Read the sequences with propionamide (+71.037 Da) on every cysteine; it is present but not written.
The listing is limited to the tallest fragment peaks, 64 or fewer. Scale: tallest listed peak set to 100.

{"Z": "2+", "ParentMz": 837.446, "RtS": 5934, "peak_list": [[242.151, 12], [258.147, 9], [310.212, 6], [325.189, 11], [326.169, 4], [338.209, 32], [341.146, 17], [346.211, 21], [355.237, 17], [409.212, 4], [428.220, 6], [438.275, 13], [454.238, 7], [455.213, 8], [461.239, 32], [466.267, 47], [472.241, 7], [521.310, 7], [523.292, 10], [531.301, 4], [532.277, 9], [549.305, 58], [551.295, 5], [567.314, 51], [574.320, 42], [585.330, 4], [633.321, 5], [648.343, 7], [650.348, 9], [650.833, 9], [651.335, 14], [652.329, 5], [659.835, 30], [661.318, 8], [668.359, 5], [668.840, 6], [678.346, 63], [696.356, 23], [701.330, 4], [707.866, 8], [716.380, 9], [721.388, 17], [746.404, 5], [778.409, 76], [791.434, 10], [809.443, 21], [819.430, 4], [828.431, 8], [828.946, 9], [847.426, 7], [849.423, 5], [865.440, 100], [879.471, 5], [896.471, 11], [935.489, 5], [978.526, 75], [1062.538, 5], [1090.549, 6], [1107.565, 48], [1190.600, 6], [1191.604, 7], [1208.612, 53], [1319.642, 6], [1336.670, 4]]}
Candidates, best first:
#1 [-18.0106]-ELLQTELSGFLDAQK - medium
Precursor neutral mass: 1672.877 Da
Peak assignments: 865.440 -> y8, 778.409 -> y7, 978.526 -> y9, 678.346 -> b6-H2O, 549.305 -> b5-H2O, 1208.612 -> y11, 567.314 -> b5, 1107.565 -> y10, 466.267 -> b4, 574.320 -> y5, 338.209 -> b3, 461.239 -> y4, 659.835 -> y12-H2O²⁺, 696.356 -> b6, 809.443 -> b7, 346.211 -> y3, 721.388 -> y6, 242.151 -> int. LQ, 896.471 -> b8, 791.434 -> b7-H2O, 716.380 -> y13-H2O²⁺, 258.147 -> y2-NH3, 828.431 -> precursor-H2O²⁺, 1191.604 -> y11-H2O isotope, 847.426 -> y8-H2O, 472.241 -> int. LQTE, 1090.549 -> y10-NH3, 668.840 -> y12²⁺, 310.212 -> a3, 1190.600 -> y11-H2O, 1319.642 -> y12-NH3, 935.489 -> b9-H2O, 668.359 -> a6, 1336.670 -> y12

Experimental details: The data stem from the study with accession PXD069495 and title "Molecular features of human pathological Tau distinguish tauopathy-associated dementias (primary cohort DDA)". Biological source: Homo sapiens. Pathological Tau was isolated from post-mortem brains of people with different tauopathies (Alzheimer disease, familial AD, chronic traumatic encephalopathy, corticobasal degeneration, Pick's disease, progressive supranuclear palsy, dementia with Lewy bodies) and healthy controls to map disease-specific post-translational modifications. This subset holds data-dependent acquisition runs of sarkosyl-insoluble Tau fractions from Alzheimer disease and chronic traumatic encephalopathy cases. Sample details: material: cerebral cortex; clinical group: chronic traumatic encephalopathy; extract: sarkosyl-insoluble fraction. Proteins were proteolysed with trypsin. The peptides were measured on timsTOF Pro.